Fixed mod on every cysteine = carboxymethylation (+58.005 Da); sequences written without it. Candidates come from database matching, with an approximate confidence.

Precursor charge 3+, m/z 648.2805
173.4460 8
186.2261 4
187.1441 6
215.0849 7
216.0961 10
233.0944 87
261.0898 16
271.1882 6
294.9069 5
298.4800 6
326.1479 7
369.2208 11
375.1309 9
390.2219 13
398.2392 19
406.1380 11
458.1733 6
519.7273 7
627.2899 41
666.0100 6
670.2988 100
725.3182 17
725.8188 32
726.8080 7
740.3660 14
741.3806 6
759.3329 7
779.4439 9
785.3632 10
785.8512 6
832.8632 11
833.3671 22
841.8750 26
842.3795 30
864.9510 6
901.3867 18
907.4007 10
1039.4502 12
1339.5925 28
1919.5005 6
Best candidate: CVNTQPGFHCLPCPPR
Confidence: confident
Close rivals: none close
Calculated monoisotopic mass: 1941.8172 Da; Error: +1.3 ppm; Bonds covered: 8 of 15; From protein: Thrombospondin-2 (THBS2, P35442); Position in protein: 610-625; Species: Homo sapiens
Ions assigned: 216.0961 is int NT, 233.0944 is a2, 261.0898 is b2, 369.2208 is y3, 375.1309 is b3, 458.1733 is b4-H2O, 519.7273 is y8++, 627.2899 is y5, 670.2988 is y11++, 725.8188 is y12-NH3++, 740.3660 is y6, 832.8632 is y14-H2O++, 833.3671 is y14-NH3++, 841.8750 is y14++, 842.3795 is y14++ isotope, 901.3867 is y7, 1339.5925 is y11

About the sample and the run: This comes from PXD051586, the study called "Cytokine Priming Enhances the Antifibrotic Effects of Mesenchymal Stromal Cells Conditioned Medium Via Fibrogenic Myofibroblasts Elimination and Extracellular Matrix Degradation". Sample: Homo sapiens. Recorded for this sample: strain: adipose-derived mesenchymal stromal cells; material: conditioned medium; treatment: none (resting); extract: proteins retained on 3 kDa filter. Enzyme used for proteolysis: trypsin. Instrument used: Orbitrap Fusion.